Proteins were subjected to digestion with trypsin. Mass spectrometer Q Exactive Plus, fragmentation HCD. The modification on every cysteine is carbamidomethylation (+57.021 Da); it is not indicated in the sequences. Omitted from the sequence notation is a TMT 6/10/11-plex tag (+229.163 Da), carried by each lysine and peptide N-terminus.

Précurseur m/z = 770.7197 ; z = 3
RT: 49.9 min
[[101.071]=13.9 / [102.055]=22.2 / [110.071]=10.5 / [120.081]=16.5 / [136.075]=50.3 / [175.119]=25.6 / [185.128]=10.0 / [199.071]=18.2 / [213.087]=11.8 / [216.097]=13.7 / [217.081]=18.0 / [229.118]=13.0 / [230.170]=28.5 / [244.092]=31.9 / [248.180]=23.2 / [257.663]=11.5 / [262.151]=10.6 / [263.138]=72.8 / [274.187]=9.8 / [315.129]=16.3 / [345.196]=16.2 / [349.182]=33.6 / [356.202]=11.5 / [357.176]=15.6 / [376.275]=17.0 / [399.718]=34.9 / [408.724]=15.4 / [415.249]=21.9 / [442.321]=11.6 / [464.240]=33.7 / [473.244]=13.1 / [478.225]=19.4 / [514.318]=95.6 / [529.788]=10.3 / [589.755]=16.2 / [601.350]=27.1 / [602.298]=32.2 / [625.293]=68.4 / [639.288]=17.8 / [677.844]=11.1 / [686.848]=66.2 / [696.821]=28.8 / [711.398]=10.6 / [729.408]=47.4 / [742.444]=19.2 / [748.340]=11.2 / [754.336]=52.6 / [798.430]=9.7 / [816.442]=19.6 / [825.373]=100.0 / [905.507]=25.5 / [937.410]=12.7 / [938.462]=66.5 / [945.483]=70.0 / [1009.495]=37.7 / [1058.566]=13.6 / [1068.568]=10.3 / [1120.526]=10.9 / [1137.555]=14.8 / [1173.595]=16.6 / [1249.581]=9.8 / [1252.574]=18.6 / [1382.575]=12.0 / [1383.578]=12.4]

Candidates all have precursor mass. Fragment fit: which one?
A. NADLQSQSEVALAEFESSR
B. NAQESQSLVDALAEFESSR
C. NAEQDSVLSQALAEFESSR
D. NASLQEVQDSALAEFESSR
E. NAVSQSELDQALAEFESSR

Final answer: E, NAVSQSELDQALAEFESSR. b and y ions matched: 10 for A, 10 for B, 12 for C, 10 for D and 19 for E.

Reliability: 0.99
Fragment annotation:
  175.119 y1
  262.151 y2
  349.182 y3
  478.225 y4
  625.293 y5
  754.336 y6
  825.373 y7
  938.462 y8
  1009.495 y9
  1137.555 y10
  1252.574 y11
  415.249 b2
  514.318 b3
  601.350 b4
  729.408 b5
  816.442 b6
  945.483 b7
  1058.566 b8
  1173.595 b9
  1120.526 y10-NH3
  711.398 b5-H2O
  798.430 b6-H2O
  185.128 AL internal
  199.071 SE-H2O internal
  216.097 SQ internal
  217.081 SE internal
  229.118 LD internal
  244.092 DQ internal
  315.129 DQA internal
  357.176 LDQ internal
  101.071 imm Q
  102.055 imm E
  120.081 imm F
  230.170 tag ion